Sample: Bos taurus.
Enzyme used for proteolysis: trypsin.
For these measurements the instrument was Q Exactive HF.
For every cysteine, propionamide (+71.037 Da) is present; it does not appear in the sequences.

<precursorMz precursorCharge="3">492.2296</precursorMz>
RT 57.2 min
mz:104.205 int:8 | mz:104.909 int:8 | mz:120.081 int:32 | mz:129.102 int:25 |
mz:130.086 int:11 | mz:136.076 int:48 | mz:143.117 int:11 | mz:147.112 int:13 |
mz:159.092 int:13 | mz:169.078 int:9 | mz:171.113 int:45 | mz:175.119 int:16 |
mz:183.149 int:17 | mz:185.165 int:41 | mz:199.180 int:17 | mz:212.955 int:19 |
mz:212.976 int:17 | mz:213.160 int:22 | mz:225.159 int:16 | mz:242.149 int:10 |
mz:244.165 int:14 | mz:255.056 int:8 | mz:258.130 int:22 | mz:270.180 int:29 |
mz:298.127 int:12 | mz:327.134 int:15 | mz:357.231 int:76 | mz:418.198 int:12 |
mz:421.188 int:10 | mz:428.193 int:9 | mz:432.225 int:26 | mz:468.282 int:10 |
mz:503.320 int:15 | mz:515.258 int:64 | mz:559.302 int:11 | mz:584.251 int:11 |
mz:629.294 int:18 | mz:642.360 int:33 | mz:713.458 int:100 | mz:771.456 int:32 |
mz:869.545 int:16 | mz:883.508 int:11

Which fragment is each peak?
y1 +R at 175.12 | y3 +QD at 418.20 | y4 +P at 515.26 | y4²⁺ at 258.13 | y5 +N at 629.29 | b2 +YY at 327.13 | int(YWA) at 421.19 | int(YYWA) at 584.25 | immonium Y at 136.08 | immonium W at 159.09

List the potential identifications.
YYYWAVNPQDR
Confidence: very strong

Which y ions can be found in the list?
y1, y3, y4 and y5.

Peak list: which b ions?
b2.